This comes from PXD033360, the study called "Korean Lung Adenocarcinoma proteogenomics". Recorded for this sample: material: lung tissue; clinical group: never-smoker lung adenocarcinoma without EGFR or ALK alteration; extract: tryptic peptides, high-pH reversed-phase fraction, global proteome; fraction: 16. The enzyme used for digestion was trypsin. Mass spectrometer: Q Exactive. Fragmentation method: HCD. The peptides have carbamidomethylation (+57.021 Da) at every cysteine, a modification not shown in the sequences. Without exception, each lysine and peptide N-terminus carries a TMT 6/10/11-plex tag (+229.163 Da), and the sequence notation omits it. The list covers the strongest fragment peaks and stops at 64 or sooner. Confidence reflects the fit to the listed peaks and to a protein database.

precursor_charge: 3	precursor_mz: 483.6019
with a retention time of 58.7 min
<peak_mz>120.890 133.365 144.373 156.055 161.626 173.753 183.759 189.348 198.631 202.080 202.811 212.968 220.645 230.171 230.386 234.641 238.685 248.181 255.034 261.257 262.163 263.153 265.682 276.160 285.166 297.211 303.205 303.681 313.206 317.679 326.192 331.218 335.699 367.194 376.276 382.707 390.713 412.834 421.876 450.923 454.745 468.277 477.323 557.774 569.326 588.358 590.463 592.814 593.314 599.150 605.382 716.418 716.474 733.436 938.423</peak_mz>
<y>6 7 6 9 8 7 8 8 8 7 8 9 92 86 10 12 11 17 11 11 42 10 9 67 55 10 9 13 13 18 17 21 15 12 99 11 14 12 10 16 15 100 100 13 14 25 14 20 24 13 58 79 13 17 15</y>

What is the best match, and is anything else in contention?
THTM(ox)QQTK
Probability: 99%
Runners-up: nothing close

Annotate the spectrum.
477.323 is y2; 468.277 is b2; 376.276 is y1; 230.171 is intact tag; 716.418 is y4-NH3; 276.160 is b3-H2O++; 605.382 is y3; 285.166 is b3++; 588.358 is y3-NH3; 331.218 is b1; 733.436 is y4; 569.326 is b3; 234.641 is b2++

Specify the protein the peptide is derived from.
Oxidation resistance protein 1 (OXR1, Q8N573), residues 509 to 516.

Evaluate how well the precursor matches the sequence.
The theoretical m/z is 483.6026, which gives an error of -1.4 ppm.